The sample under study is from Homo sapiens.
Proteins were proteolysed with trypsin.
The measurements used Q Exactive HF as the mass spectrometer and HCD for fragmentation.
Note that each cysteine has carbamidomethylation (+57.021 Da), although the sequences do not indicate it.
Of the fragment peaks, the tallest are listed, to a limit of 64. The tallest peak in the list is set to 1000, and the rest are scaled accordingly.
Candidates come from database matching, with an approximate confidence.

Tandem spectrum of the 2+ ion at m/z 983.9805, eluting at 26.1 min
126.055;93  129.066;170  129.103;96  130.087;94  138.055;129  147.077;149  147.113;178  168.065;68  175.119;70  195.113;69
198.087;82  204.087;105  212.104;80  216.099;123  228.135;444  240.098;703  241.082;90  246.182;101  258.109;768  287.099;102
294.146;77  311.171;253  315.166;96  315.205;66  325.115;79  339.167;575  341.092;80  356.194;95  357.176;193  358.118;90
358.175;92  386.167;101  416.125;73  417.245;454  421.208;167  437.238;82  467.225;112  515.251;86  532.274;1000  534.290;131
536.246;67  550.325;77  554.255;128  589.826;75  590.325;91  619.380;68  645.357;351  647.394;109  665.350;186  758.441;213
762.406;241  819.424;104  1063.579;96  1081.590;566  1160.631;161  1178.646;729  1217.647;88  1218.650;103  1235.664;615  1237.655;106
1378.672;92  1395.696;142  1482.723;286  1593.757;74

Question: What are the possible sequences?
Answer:
  EQVQSCGPPPELLN[Deamidated]GNVK: 99%

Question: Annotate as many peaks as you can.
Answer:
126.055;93 [none]  129.066;170 [none]  129.103;96 [y1-H2O]  130.087;94 [y1-NH3]  138.055;129 [none]  147.077;149 [none]  147.113;178 [y1]  168.065;68 [none]  175.119;70 [none]  195.113;69 [PP internal]
198.087;82 [QS-H2O internal]  204.087;105 [none]  212.104;80 [none]  216.099;123 [QS internal]  228.135;444 [QV internal]  240.098;703 [b2-H2O]  241.082;90 [b2-NH3]  246.182;101 [y2]  258.109;768 [b2]  287.099;102 [N[Deamidated]GN internal]
294.146;77 [none]  311.171;253 [none]  315.166;96 [VQS internal]  315.205;66 [none]  325.115;79 [none]  339.167;575 [b3-H2O]  341.092;80 [none]  356.194;95 [QVQ internal]  357.176;193 [b3]  358.118;90 [none]
358.175;92 [none]  386.167;101 [N[Deamidated]GNV internal]  416.125;73 [none]  417.245;454 [y4]  421.208;167 [PPPE internal]  437.238;82 [PPEL internal]  467.225;112 [b4-H2O]  515.251;86 [y5-NH3]  532.274;1000 [y5]  534.290;131 [PPPEL internal]
536.246;67 [none]  550.325;77 [PPELL internal]  554.255;128 [b5-H2O]  589.826;75 [y11^2]  590.325;91 [y11^2 isotope]  619.380;68 [none]  645.357;351 [y6]  647.394;109 [none]  665.350;186 [PPELLN[Deamidated] internal]  758.441;213 [y7]
762.406;241 [none]  819.424;104 [none]  1063.579;96 [y10-H2O]  1081.590;566 [y10]  1160.631;161 [y11-H2O]  1178.646;729 [y11]  1217.647;88 [y12-H2O]  1218.650;103 [y12-H2O isotope]  1235.664;615 [y12]  1237.655;106 [none]
1378.672;92 [y13-NH3]  1395.696;142 [y13]  1482.723;286 [y14]  1593.757;74 [y15-NH3]

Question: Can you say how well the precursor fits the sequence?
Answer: The computed m/z is 983.9806; the error is therefore -0.1 ppm.

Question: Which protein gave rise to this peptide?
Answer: Complement factor H (CFH, P08603), residues 625 to 642.